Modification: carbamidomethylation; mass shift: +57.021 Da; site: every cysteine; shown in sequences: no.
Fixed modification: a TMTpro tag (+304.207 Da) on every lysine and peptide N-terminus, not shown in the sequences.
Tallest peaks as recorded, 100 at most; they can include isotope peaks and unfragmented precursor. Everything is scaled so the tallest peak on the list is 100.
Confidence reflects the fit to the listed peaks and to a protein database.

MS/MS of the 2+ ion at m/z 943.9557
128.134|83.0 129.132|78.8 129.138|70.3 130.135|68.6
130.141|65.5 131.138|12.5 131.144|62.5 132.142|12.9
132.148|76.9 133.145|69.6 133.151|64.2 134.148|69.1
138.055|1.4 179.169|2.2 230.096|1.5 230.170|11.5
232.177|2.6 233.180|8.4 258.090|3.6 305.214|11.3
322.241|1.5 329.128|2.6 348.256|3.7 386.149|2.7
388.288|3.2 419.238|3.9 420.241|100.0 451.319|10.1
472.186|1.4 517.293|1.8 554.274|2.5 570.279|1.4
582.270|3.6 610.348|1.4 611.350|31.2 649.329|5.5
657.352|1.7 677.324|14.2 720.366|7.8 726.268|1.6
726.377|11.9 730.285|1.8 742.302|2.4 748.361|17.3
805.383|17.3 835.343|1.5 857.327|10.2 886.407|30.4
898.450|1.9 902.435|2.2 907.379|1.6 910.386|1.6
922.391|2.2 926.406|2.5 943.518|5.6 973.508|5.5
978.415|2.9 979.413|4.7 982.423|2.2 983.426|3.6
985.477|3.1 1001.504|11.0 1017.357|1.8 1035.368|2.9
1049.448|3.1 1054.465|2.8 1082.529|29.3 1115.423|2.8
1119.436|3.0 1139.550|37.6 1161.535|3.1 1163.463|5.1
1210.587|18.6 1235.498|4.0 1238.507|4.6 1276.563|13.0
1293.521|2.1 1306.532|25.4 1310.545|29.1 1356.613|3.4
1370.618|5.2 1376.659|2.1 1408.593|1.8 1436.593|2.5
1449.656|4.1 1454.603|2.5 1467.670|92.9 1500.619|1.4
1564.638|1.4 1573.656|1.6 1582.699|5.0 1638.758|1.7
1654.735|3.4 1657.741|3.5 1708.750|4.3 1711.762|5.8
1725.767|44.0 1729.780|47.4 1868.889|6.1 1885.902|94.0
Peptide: DPCAGPVCDCK
Chance of being right: 99%
Alternatives: n/a
Chemical formula: C65[13C]14H129N17[15N]4O25S3
Monoisotopic mass: 1885.8982 Da
Error: -0.7 ppm
Intensity explained: 75%
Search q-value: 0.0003
Protein: Voltage-dependent calcium channel subunit alpha-2/delta-1 (Cacna2d1, P54290)
Location: 820-830
Peaks accounted for: reporter ion at 128.134; reporter ion at 129.132; reporter ion at 129.138; reporter ion at 130.135; reporter ion at 130.141; reporter ion at 131.138; reporter ion at 131.144; reporter ion at 132.142; reporter ion at 132.148; reporter ion at 133.145; reporter ion at 133.151; reporter ion at 134.148; PC-CO internal at 230.096; PC internal at 258.090; cleaved tag at 305.214; PCA internal at 329.128; PCAG internal at 386.149; b1+ at 420.241; y1+ at 451.319; PVCD internal at 472.186; b2+ at 517.293; y7++ at 570.279; PCAGPV internal at 582.270; y2+ at 611.350; a3+ at 649.329; b3+ at 677.324; a4+ at 720.366; y3+ at 726.377; b4+ at 748.361; b5+ at 805.383; y4+ at 886.407; b6+ at 902.435; a7+ at 973.508; y5+ at 985.477; b7+ at 1001.504; y6+ at 1082.529; y7+ at 1139.550; b8+ at 1161.535; y8+ at 1210.587; b9+ at 1276.563; y9+ at 1370.618; a10+ at 1408.593; b10+ at 1436.593; y10-H2O+ at 1449.656; y10+ at 1467.670

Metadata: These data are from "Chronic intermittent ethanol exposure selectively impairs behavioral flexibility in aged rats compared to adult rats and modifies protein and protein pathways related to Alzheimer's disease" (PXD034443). This one is from Rattus norvegicus. The sample was digested using trypsin. Analysis was carried out on Q Exactive HF.